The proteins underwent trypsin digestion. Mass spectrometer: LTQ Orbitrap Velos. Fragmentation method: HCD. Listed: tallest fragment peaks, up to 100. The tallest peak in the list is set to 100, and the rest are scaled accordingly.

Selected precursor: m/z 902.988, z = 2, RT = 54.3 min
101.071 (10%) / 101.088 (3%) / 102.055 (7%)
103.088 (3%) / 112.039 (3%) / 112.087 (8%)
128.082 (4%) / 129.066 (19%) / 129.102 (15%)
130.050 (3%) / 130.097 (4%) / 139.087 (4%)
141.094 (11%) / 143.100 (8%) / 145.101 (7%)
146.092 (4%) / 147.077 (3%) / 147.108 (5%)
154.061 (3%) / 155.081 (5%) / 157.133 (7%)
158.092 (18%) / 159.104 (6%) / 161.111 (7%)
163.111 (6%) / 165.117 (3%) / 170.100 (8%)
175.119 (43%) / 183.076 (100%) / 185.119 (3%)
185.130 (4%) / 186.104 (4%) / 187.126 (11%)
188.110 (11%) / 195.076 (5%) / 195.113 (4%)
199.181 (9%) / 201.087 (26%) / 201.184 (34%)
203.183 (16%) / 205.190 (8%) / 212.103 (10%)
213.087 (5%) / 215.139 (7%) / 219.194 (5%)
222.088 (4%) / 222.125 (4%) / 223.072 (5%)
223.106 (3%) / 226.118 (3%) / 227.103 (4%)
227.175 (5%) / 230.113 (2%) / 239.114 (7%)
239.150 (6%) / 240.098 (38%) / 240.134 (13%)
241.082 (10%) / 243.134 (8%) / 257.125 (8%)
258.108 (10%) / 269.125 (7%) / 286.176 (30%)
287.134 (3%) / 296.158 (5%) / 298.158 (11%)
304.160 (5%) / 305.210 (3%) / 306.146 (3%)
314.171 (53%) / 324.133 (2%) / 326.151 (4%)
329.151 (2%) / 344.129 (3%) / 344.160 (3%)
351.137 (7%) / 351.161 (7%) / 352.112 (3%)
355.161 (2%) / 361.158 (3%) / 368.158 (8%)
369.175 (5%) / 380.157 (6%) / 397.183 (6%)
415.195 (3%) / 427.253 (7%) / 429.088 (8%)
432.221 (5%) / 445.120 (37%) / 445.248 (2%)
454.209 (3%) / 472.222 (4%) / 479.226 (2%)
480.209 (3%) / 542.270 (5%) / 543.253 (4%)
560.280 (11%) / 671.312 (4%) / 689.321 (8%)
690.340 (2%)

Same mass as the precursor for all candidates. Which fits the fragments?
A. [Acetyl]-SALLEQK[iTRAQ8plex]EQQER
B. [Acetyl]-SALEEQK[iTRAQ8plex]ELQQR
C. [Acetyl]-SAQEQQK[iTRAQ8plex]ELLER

A
Per candidate, the matched b and y ions number 9 for A, 4 for B and 5 for C.

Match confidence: secure, 99%
Assigned peaks: 175.119 is y1+ +R, 304.160 is y2+ +E, 432.221 is y3+ +Q, 560.280 is y4+ +Q, 689.321 is y5+ +E, 130.050 is b1+ +[Acetyl]-S, 201.087 is b2+ +A, 314.171 is b3+ +L, 427.253 is b4+ +L, 158.092 is y1-NH3+, 287.134 is y2-NH3+, 415.195 is y3-NH3+, 542.270 is y4-H2O+, 543.253 is y4-NH3+, 671.312 is y5-H2O+, 183.076 is b2-H2O+, 296.158 is b3-H2O+, 102.055 is a1+, 286.176 is a3+, 101.071 is imm(Q), 112.087 is imm(R-NH3), 305.210 is cleaved tag